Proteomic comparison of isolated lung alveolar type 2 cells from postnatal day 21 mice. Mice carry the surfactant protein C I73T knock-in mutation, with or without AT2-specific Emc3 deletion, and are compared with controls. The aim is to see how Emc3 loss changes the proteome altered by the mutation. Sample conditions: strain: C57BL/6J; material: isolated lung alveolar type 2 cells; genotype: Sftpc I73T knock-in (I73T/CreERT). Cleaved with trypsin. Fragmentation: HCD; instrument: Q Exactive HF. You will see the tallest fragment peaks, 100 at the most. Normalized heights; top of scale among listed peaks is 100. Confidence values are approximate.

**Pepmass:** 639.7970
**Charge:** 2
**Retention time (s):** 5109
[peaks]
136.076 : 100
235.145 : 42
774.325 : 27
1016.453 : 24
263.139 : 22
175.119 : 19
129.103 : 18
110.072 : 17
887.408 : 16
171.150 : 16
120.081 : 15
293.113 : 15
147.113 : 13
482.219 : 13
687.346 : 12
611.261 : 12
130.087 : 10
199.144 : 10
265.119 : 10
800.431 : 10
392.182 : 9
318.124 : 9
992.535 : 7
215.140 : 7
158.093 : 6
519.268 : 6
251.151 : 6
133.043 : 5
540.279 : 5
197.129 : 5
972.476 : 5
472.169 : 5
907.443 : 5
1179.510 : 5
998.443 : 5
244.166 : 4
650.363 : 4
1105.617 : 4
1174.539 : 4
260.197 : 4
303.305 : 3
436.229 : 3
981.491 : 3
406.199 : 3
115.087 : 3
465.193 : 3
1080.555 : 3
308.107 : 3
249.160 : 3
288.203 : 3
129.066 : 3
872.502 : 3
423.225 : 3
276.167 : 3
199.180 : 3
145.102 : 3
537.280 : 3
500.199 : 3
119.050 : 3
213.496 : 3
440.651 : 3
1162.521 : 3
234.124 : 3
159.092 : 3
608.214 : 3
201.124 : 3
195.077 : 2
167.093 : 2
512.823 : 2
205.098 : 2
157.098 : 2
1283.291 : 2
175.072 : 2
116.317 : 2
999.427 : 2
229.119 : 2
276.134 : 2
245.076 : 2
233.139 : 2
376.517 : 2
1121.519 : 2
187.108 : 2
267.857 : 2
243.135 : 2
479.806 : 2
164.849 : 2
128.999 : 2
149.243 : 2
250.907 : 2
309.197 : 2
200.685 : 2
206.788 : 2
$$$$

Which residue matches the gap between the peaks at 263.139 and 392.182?
A difference of 129.043 is observed; it matches glutamate (E), residue mass 129.043.

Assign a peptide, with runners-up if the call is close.
VYEIYEFC[Carbamidomethyl]R (99%)

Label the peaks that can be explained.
[(120.081, "F immonium"), (133.043, "C(cam) immonium"), (136.076, "Y immonium"), (158.093, "y1-17"), (175.119, "y1"), (215.140, "internal-EI-28"), (235.145, "a2"), (243.135, "internal-EI"), (263.139, "b2"), (265.119, "internal-YE-28"), (293.113, "internal-YE"), (308.107, "internal-FC[Carbamidomethyl]"), (318.124, "y2-17"), (392.182, "b3"), (406.199, "internal-YEI"), (465.193, "y3-17"), (482.219, "y3"), (611.261, "y4"), (774.325, "y5"), (887.408, "y6"), (998.443, "y7-18"), (999.427, "y7-17"), (1016.453, "y7"), (1179.510, "y8")]

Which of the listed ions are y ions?
y1, y3, y4, y5, y6, y7 and y8.

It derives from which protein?
Ubiquitin-protein ligase E3A (Ube3a, O08759), residues 128 to 136.